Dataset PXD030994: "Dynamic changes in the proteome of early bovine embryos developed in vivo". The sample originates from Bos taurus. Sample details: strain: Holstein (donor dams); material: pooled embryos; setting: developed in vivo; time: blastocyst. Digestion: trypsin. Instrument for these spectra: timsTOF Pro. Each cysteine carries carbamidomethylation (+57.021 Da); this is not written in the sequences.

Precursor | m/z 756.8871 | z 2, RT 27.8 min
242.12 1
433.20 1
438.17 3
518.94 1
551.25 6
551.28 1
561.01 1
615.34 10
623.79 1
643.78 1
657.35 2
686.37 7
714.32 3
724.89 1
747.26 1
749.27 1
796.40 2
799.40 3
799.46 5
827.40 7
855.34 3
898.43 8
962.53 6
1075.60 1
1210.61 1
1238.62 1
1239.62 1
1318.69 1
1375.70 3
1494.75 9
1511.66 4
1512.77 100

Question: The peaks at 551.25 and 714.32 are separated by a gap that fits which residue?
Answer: Spacing 163.07 -> tyrosine (Y), residue mass 163.06.

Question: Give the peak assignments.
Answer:
b4 438.17
b5 551.25
y6 615.34
y7 686.37
b6 714.32
a7 799.40
y8 799.46
b7 827.40
b8 898.43
y9 962.53
y10 1075.60
a12 1210.61
b12 1238.62
b12 13C 1239.62
y12 1318.69
y13 1375.70
parent 1512.77

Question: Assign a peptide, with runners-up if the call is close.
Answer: HGNEIYIAPSGVQK (very strong)

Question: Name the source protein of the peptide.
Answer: Methylthioribulose-1-phosphate dehydratase (APIP, Q0VCJ2), residues 52 to 65.

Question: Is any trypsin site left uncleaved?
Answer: Missed sites: 0.

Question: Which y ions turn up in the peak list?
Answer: y6, y7, y8, y9, y10, y12 and y13.